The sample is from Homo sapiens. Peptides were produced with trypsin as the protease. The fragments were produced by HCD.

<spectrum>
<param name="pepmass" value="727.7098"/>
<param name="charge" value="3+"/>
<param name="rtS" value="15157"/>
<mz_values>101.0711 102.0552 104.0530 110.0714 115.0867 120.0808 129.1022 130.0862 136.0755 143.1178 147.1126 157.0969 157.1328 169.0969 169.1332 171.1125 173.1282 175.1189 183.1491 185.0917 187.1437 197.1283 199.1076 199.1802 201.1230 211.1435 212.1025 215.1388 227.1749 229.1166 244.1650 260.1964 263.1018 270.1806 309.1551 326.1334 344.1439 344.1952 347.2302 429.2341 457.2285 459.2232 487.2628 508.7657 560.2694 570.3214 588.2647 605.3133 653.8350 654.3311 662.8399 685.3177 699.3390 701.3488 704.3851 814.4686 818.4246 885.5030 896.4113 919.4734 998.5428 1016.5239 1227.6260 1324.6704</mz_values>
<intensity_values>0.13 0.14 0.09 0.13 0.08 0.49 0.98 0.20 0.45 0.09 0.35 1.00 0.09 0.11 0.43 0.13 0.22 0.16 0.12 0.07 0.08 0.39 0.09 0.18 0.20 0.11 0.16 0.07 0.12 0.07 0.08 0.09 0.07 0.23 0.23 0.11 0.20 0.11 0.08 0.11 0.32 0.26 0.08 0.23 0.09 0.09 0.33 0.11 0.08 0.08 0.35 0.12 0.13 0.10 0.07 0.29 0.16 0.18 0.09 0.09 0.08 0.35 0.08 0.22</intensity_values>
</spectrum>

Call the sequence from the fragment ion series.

A neutral mass of 2180.108 Da follows from the precursor at m/z 727.7098 with charge 3+.

y ions in order from the C-terminus, measured from water plus a proton (19.018):
y1 147.1126: +128.0948 = K
y2 260.1964: +113.0838 = L/I
y3 347.2302: +87.0338 = S
y5 605.3133: +258.0831 = tentatively E + E
y6 704.3851: +99.0718 = V
y7 818.4246: +114.0395 = N
y8 919.4734: +101.0488 = T
y9 1016.5239: +97.0505 = P
y11 1227.6260: +211.1021 = a gap that fits N + P (order open)
y12 1324.6704: +97.0444 = P
Last y ion to whole peptide (MH+): 856.44 = an unresolved gap

The b-ion series, read from the N-terminus, with a start of 1.007 (one proton):
b(n) 157.0969: +156.0896 = a gap that fits R, or G + V (order open)
b(n) 270.1806: +113.0837 = L/I

Joining the ladders at b 270.1806 and y 1324.6704: 587.27 = an unresolved gap

What the steps support is [gap 156.0896]L[gap 587.27]P[gap 211.1021]PTNV[gap 258.0831]SLK; they leave the rest open. I and L are not distinguished.

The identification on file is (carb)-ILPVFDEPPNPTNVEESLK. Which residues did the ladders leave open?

The gap of 156.0896 is (carb)-I, calculated 156.090.
The gap of 587.27 is PVFDE, calculated 587.259.
The gap of 211.1021 is PN, calculated 211.096.
The gap of 258.0831 is EE, calculated 258.085.
Peptide mass: 2180.100 Da (calculated).

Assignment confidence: 90%
Peaks accounted for:
ion	m/z
y1	147.11
y2	260.20
y3	347.23
y5	605.31
y6	704.39
y7	818.42
y8	919.47
y9	1016.52
y9^2	508.77
y11	1227.63
y12	1324.67
y12^2	662.84
b1	157.10
b2	270.18
y1-17	130.09
y12-18^2	653.84
y12-17^2	654.33
a1	129.10
int. PV-28	169.13
int. PT-28	171.11
int. SL-28	173.13
int. LP-28	183.15
int. PV	197.13
int. PT	199.11
int. SL	201.12
int. LP	211.14
int. PN	212.10
int. VE	229.12
int. FD	263.10
int. PPN	309.16
int. PVF	344.20
int. PVFD	459.22
int. PVFDE	588.26
int. PVFDEP	685.32
imm(E)	102.06
imm(F)	120.08